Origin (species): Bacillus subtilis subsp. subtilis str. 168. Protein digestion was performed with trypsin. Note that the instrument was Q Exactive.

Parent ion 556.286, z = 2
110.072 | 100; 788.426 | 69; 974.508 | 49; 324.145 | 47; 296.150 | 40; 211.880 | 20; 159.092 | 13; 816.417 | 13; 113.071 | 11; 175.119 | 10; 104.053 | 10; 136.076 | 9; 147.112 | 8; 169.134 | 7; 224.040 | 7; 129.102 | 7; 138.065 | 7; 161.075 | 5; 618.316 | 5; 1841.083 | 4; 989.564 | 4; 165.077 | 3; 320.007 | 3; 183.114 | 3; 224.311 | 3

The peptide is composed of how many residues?
Residues: 9.

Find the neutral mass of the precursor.
A neutral mass of 1110.557 Da follows from (m/z − 1.00728) × 2.

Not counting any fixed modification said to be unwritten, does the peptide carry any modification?
None.

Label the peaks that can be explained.
175.119 [y1] | 618.316 [y5] | 788.426 [y7] | 974.508 [y8] | 324.145 [b2] | 296.150 [a2] | 110.072 [immonium H] | 159.092 [immonium W]

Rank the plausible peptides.
HWGLQVSER
Confidence: confident, 99%